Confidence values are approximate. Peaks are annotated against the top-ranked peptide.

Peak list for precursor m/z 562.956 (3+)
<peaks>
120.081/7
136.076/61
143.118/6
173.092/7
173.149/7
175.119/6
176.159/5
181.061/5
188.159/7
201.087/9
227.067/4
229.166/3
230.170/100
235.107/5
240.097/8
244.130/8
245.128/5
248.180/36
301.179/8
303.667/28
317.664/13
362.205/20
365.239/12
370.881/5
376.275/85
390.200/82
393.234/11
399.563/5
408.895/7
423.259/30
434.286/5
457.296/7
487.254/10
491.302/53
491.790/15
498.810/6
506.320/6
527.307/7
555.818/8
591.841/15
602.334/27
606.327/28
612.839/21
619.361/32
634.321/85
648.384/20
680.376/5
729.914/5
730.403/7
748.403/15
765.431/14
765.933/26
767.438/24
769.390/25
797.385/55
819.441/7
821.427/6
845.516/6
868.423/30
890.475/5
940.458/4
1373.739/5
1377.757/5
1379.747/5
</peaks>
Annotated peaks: 376.275 y1+ +K[TMT6plex]; 491.302 y2+ +D; 619.361 y3+ +Q; 748.403 y4+ +E; 819.441 y5+ +A; 890.475 y6+ +A; 390.200 b1+ +[TMT6plex]-C[Carbamidomethyl]; 487.254 b2+ +P; 634.321 b3+ +F; 797.385 b4+ +Y; 868.423 b5+ +A; 602.334 y3-NH3+; 301.179 y3-H2O++; 362.205 a1+; 606.327 a3+; 769.390 a4+; 173.092 internal-AE-CO; 201.087 internal-AE; 235.107 internal-YA; 245.128 internal-PF; 120.081 imm(F); 136.076 imm(Y); 230.170 cleaved tag
Interpretation: [TMT6plex]-C[Carbamidomethyl]PFYAAEQDK[TMT6plex] (99%)
Molecular formula: C70[13C]8H117N15[15N]2O22S
Monoisotopic mass: 1685.8489 Da
Explained intensity: 64%
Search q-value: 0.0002
Organism: Homo sapiens
Observed mass: 1685.846 Da
Order not shown by the fragments: none

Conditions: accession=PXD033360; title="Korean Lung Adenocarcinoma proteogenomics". In terms of species, the sample is from Homo sapiens. Conditions of this sample: material: lung tissue; clinical group: never-smoker lung adenocarcinoma without EGFR or ALK alteration; extract: tryptic peptides, high-pH reversed-phase fraction, global proteome; fraction: 16. Cleaved with trypsin. The mass spectrometer used was Q Exactive, with HCD as the fragmentation method.